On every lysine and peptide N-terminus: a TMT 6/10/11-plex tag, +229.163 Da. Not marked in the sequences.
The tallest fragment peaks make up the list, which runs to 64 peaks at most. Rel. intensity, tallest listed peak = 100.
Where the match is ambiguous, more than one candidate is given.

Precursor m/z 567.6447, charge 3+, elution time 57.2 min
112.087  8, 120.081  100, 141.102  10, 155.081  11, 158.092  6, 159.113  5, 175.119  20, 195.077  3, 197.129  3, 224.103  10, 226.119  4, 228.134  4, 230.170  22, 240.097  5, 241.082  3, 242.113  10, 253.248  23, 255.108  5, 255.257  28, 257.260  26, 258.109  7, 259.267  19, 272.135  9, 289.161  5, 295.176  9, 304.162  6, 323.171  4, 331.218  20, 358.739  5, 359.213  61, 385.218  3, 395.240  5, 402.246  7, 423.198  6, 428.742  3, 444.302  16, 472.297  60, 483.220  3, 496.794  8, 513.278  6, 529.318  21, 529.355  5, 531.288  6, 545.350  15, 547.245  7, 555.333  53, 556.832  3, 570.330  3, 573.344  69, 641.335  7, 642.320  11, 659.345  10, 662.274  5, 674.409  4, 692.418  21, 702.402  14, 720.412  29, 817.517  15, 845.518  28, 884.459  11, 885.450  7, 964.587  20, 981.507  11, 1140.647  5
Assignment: ELTFPGS(-h2o)VQEINR
Chance of being right: 0.75
Measured neutral mass: 1699.912 Da
Fragment assignments: 112.087 is imm. R-NH3, 120.081 is imm. F, 155.081 is internal-PG, 158.092 is y1-NH3+, 175.119 is y1+, 224.103 is internal-PGS(-h2o), 226.119 is internal-GS(-h2o)V, 228.134 is internal-VQ, 230.170 is tag ion, 240.097 is internal-QE-H2O, 258.109 is internal-QE, 272.135 is y2-NH3+, 289.161 is y2+, 323.171 is internal-PGS(-h2o)V, 331.218 is a1+, 359.213 is b1+, 385.218 is y3-NH3+, 402.246 is y3+, 444.302 is a2+, 472.297 is b2+, 513.278 is y4-H2O+, 531.288 is y4+, 545.350 is a3+, 555.333 is b3-H2O+, 573.344 is b3+, 641.335 is y5-H2O+, 642.320 is y5-NH3+, 659.345 is y5+, 692.418 is a4+, 702.402 is b4-H2O+, 720.412 is b4+, 884.459 is y8+, 981.507 is y9+

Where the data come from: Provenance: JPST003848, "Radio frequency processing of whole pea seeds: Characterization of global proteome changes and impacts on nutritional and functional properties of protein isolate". Sample: Lathyrus oleraceus subsp. oleraceus. Recorded for this sample: material: seed protein isolate. Proteins were digested with trypsin. For these measurements the instrument was Q Exactive.